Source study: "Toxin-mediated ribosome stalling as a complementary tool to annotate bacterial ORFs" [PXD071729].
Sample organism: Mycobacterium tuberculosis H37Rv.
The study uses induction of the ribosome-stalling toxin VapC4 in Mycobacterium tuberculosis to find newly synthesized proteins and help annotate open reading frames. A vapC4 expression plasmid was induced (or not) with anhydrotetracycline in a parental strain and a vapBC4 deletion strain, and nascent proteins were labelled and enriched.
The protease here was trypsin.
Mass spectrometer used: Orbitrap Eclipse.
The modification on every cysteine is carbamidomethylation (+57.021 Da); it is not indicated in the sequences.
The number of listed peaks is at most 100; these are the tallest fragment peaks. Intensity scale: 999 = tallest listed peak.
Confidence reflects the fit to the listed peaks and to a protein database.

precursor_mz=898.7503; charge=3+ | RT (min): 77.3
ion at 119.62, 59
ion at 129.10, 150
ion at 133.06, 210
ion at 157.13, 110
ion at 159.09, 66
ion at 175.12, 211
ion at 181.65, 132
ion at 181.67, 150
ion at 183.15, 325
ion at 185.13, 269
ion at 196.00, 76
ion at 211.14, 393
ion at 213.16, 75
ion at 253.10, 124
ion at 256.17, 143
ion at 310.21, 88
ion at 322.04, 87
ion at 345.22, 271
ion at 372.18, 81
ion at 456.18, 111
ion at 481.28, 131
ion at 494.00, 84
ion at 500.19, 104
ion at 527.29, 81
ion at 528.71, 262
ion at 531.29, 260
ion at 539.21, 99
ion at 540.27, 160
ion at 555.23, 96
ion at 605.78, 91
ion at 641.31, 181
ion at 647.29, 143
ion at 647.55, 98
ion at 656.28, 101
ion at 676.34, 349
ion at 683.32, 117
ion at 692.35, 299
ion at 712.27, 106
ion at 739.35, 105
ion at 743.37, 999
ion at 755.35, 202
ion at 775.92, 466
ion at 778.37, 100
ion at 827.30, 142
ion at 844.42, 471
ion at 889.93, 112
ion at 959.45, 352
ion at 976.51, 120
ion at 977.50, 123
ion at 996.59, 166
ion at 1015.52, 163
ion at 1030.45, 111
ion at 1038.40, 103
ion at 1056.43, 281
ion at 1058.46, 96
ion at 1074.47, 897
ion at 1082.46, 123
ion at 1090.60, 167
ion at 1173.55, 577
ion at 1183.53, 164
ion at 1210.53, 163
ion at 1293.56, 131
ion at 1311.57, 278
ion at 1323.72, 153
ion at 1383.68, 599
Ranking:
- LAAPGACNPDDQTPLVDDTPDADAVR - confident
Molecular formula: C111H176N32O44S
Mass error: +1.9 ppm
Intensity explained: 59%
Protein's organism: Mycobacterium tuberculosis
Order taken from the database: L1-A2, P4-A6, P9-D11, P14-L15, P20-D21, A22-D23, A24-V25
What each peak is: 157.13 [a2]; 175.12 [y1]; 183.15 [internal PL-CO]; 185.13 [b2]; 211.14 [internal PL]; 256.17 [b3]; 310.21 [internal PLV]; 345.22 [y3]; 372.18 [y7++]; 456.18 [internal PDDQ]; 481.28 [b6]; 500.19 [internal PGACN]; 531.29 [y5]; 641.31 [b7]; 692.35 [y13++]; 743.37 [y7]; 755.35 [b8]; 844.42 [y8]; 959.45 [y9]; 1074.47 [y10]; 1082.46 [b11]; 1173.55 [y11]; 1210.53 [b12]; 1293.56 [b13-H2O]; 1311.57 [b13]; 1383.68 [y13]